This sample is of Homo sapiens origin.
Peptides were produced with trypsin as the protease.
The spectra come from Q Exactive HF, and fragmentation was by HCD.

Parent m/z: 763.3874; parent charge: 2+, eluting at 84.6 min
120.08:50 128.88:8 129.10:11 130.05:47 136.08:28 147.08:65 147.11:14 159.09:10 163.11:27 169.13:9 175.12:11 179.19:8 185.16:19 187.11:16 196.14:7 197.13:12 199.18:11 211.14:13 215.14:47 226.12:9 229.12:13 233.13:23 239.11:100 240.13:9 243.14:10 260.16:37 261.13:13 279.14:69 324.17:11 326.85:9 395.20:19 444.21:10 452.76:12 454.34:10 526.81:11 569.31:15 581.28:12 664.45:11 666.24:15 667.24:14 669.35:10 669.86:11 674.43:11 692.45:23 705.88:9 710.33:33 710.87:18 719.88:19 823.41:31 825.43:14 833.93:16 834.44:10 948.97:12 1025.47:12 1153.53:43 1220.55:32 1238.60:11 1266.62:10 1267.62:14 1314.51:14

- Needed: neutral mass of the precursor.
  1524.760 Da, from (m/z − 1.00728) × 2.

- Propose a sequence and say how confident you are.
  SVHAWEISDQLLQ, 99%

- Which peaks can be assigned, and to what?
  147.08,y1
260.16,y2
719.88,y12++
187.11,b2
324.17,b3
395.20,b4
581.28,b5
710.33,b6
823.41,b7
1025.47,b9
1153.53,b10
1266.62,b11
130.05,y1-NH3
243.14,y2-NH3
710.87,y12-H2O++
444.21,internal-ISDQ
159.09,W immonium
1267.62,b11 iso1

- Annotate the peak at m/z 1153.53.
  The peak at m/z 1153.53 belongs to b10, i.e. the first 10 residues (SVHAWEISDQ), charge 1+.

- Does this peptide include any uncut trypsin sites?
  The peptide contains none.

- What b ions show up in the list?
  b2, b3, b4, b5, b6, b7, b9, b10 and b11.

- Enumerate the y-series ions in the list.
  y1, y2 and y12.